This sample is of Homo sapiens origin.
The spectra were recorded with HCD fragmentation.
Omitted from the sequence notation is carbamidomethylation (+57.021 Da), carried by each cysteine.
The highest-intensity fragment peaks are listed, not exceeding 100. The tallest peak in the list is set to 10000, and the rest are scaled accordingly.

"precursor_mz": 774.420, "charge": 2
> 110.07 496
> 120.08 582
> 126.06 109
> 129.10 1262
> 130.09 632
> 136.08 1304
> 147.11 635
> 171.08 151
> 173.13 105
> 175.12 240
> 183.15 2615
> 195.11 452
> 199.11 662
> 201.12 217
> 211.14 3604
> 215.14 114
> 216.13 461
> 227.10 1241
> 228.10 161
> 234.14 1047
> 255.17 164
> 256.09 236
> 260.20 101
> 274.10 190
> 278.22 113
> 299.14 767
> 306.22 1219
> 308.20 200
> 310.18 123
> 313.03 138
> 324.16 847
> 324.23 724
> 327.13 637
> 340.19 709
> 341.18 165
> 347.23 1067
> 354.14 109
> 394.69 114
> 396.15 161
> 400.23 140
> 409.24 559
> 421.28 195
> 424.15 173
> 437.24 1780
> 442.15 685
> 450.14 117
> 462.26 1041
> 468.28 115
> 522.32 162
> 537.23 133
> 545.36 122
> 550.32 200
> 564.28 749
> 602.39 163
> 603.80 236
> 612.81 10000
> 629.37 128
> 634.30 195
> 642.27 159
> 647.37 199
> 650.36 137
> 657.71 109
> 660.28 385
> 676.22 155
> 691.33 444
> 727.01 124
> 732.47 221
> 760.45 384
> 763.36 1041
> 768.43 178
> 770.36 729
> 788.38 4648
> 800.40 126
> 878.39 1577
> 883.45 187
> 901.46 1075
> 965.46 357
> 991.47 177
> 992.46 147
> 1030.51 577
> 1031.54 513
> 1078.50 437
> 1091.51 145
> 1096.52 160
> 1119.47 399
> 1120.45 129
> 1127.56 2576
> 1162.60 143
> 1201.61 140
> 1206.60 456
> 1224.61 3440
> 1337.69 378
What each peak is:
y(1)-H2O 129.10
y(1)-NH3 130.09
y(1) 147.11
int(LS-CO) 173.13
a(2) 183.15
int(PP) 195.11
int(PE-CO) 199.11
int(LS) 201.12
b(2) 211.14
y(2)-H2O 216.13
int(PE) 227.10
y(2) 234.14
b(3)-H2O 306.22
int(PLP) 308.20
int(PPE) 324.16
b(3) 324.23
int(PGGD) 327.13
int(PEL) 340.19
y(3) 347.23
y(8)(2+) 394.69
b(4) 421.28
int(LPPE) 437.24
int(PGGDD) 442.15
y(4) 462.26
y(11)(2+) 564.28
y(12)-H2O(2+) 603.80
y(12)(2+) 612.81
b(6)-H2O 629.37
y(6) 634.30
b(6) 647.37
y(7) 691.33
b(7) 760.45
y(8)-H2O 770.36
y(8) 788.38
y(9)-H2O 883.45
y(9) 901.46
y(10) 1030.51
y(11) 1127.56
b(12) 1201.61
y(12)-H2O 1206.60
y(12) 1224.61
y(13) 1337.69
Match: LPLPPELPGGDDLSK [0.99]
Modifications: none
Matched intensity: 78%
Protein match: Cyclin-dependent kinase 13 (CDK13, Q14004)
Protein positions: 649-663
Species: Homo sapiens